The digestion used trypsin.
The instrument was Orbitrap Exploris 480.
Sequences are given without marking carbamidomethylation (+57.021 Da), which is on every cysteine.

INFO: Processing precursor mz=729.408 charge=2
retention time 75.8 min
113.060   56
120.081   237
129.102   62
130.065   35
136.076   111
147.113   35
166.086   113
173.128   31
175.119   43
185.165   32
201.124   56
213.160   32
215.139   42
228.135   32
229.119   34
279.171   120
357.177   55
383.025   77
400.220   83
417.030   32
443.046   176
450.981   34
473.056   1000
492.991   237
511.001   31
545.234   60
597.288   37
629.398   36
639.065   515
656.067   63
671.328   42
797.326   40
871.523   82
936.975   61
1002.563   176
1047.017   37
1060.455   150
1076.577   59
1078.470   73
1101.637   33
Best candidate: LDQVMELLLEVR [strong, 90%]
Modified residues: none | Calculated mass: 1456.7960 Da | Intensity explained: 12% | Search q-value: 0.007 | Measured neutral mass: 1456.801 Da
Assignments: y8 = 1002.563, y7 = 871.523, a2 = 201.124, b3 = 357.177, y1 = 175.119, y5 = 629.398, b2 = 229.119, y9 = 1101.637